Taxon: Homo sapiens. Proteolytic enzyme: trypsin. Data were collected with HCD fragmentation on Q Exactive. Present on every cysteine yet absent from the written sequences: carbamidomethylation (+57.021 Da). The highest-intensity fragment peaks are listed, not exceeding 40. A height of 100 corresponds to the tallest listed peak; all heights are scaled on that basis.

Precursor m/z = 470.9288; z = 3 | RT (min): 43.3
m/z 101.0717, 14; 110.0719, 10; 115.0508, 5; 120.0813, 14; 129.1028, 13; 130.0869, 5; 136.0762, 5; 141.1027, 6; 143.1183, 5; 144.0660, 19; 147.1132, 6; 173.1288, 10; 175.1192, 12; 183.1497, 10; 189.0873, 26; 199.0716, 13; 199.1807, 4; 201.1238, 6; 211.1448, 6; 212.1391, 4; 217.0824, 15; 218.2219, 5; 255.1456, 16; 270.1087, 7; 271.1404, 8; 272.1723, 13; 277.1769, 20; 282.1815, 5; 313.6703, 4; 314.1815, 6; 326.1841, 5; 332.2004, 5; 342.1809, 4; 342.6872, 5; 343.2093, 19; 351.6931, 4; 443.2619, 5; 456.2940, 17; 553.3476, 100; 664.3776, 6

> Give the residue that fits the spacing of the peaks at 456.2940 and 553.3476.
For a gap of 97.0536, the match is proline (P), with residue mass 97.0528.

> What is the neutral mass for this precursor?
That works out to 1409.765 Da: (m/z − 1.00728) × 3.

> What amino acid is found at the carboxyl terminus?
Residue: arginine (R).

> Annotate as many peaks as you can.
y1+ +R 175.1192
y2+ +P 272.1723
y3+ +A 343.2093
y4+ +L 456.2940
y5+ +P 553.3476
y5++ 277.1769
b2+ +DT 217.0824
y2-NH3+ 255.1456
y3-NH3+ 326.1841
y6-NH3+ 664.3776
b2-H2O+ 199.0716
b3-H2O+ 270.1087
a2+ 189.0873
SL-CO internal 173.1288
PL-CO internal 183.1497
SL internal 201.1238
PL internal 211.1448
PLA internal 282.1815
AK[GG] internal 314.1815
K[GG]SL internal 443.2619
immonium Q 101.0717

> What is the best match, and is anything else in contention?
DTAK[GG]SLQPLAPR, probability 0.99

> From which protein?
Major vault protein (MVP, Q14764), residues 441 to 452.

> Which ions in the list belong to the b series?
b2.